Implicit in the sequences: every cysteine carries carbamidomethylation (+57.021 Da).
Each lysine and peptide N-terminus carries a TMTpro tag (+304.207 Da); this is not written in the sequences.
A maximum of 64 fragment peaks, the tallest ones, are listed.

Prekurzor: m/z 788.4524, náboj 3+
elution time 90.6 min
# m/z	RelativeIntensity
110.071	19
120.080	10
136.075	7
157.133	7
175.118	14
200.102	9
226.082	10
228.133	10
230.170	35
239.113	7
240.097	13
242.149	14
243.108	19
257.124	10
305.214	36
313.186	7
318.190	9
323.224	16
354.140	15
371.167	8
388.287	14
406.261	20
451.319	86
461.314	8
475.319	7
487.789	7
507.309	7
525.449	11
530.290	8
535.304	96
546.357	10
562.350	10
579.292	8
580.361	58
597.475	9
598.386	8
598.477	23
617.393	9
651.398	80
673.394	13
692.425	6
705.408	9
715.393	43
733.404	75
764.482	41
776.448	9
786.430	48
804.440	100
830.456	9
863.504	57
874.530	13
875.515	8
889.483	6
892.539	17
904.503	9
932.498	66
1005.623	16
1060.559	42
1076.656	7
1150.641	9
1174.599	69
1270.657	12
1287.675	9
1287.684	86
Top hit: TEPTAQQNLALQLAEK
Probability: 0.99
Elemental formula: C91[13C]14H177N23[15N]4O33; Calculated monoisotopic mass: 2362.3353 Da; Error: +0.0 ppm; Intensity explained: 74%; Bonds covered: 14 of 15; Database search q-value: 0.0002; Protein match: Eukaryotic translation initiation factor 3 subunit C (Eif3c, Q8R1B4); Taxon: Mus musculus; Measured neutral mass: 2362.335 Da; Order not fixed by the main ion series: P3-T4
Assignments: {"804.440": "b_5", "535.304": "b_2", "451.319": "y_1", "1287.684": "b_9", "651.398": "y_3", "733.404": "b_4", "1174.599": "b_8", "932.498": "b_6", "580.361": "y_2", "786.430": "b_5-H2O", "715.393": "b_4-H2O", "1060.559": "b_7", "764.482": "y_4", "305.214": "cleaved tag", "406.261": "b_1", "243.108": "int QN", "892.539": "y_5", "1005.623": "y_6", "242.149": "int LQ", "874.530": "y_5-H2O", "1270.657": "b_9-NH3", "562.350": "y_2-H2O", "257.124": "int QQ", "228.133": "int NL", "904.503": "a_6", "200.102": "int AQ", "776.448": "a_5", "705.408": "a_4", "371.167": "int QQN", "875.515": "y_5-NH3", "507.309": "a_2", "1076.656": "y_7", "313.186": "int ALQ"}

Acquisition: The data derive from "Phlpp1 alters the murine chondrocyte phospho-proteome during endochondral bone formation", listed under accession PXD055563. The sample originates from Mus musculus. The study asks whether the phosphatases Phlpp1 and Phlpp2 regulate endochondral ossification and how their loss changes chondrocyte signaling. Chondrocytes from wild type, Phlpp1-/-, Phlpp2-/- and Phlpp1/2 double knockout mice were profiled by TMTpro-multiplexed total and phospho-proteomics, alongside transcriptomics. Sample details: material: chondrocytes; extract: total protein (unenriched); fraction: 02. The enzyme used for digestion was trypsin. Acquired on Orbitrap Fusion Lumos.